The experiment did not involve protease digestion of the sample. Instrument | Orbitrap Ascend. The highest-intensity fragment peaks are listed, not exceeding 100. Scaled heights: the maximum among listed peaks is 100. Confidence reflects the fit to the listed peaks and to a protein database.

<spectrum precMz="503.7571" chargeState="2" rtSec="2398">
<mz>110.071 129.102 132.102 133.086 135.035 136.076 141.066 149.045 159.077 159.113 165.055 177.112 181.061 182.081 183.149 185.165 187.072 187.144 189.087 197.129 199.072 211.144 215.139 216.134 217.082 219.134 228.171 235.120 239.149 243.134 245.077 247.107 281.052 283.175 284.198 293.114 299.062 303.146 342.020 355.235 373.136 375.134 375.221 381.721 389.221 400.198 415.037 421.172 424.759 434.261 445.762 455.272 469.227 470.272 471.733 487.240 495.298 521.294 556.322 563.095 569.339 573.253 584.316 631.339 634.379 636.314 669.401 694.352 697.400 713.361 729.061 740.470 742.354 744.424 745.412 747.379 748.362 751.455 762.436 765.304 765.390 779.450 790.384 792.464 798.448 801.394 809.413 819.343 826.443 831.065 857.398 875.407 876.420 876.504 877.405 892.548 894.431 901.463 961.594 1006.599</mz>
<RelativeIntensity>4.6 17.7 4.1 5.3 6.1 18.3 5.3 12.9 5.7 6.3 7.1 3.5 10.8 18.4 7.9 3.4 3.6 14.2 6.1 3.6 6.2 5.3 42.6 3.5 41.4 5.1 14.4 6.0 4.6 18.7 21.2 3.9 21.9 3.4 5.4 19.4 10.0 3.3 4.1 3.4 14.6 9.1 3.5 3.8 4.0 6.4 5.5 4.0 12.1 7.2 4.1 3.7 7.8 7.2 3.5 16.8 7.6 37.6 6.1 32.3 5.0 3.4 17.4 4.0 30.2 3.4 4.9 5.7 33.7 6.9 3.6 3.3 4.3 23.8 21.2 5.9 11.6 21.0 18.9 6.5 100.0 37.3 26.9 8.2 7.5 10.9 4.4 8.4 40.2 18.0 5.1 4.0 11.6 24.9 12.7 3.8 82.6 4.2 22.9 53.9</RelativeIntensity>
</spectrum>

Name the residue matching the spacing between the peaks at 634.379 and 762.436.
The interval measures 128.057 and matches glutamine (Q), residue mass 128.059.

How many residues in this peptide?
9 amino acid residues.

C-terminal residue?
L/I = leucine or isoleucine.

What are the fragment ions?
y1 = 132.102; a2 = 217.082; y2 = 219.134; b2 = 245.077; b3 = 373.136; y7++ = 381.721; y4 = 434.261; y5 = 521.294; b5 = 573.253; y6 = 634.379; y7-H2O = 744.424; y7-NH3 = 745.412; y7 = 762.436; b8-H2O = 857.398; b8 = 875.407

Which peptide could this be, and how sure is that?
DEQLSKSSL
Confidence: very strong, 99%
Alternatives: -
Probable co-eluting peptide: IEARVQEY, charge 2, m/z 504.26; its peaks: y1 = 182.081; b2 = 243.134; b4 = 470.272; b5 = 569.339; y5 = 694.352; b6 = 697.400; y6 = 765.390; b7 = 826.443; y7 = 894.431